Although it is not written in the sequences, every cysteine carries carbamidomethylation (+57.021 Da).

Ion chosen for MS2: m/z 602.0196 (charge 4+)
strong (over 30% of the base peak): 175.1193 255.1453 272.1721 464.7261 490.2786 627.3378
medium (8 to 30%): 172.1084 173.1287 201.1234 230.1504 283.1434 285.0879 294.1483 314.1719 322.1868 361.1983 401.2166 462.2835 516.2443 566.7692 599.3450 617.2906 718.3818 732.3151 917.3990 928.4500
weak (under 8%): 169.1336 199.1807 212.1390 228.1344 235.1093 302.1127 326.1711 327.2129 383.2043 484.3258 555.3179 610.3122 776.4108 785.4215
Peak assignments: y1 +R (175.1193), y2 +P (272.1721), y3 +E (401.2166), y4 +D (516.2443), y5 +T (617.2906), y6 +D (732.3151), y8 +GQ (917.3990), b3 +RVA (327.2129), b4 +Y (490.2786), b5 +H (627.3378), b5^2+ (314.1719), b7 +WD (928.4500), b7^2+ (464.7261), b9^2+ +FG (566.7692), y2-NH3 (255.1453), y3-H2O (383.2043), b5-NH3 (610.3122), a4 (462.2835), a5 (599.3450), int AY (235.1093), int PGQ (283.1434), int WD (302.1127)
Suggested sequence: RVAYHWDFGDGSPGQDTDEPR
Assignment confidence: almost certain, 99%
Protein's organism: Homo sapiens | Order not shown by the fragments: R1-A3, W6-D7, F8-G9, D10-P13, G14-Q15

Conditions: Biological source: Homo sapiens. Recorded for this sample: material: urinary exosomes. The peptides result from digestion with trypsin. Tandem mass spectra were obtained by HCD.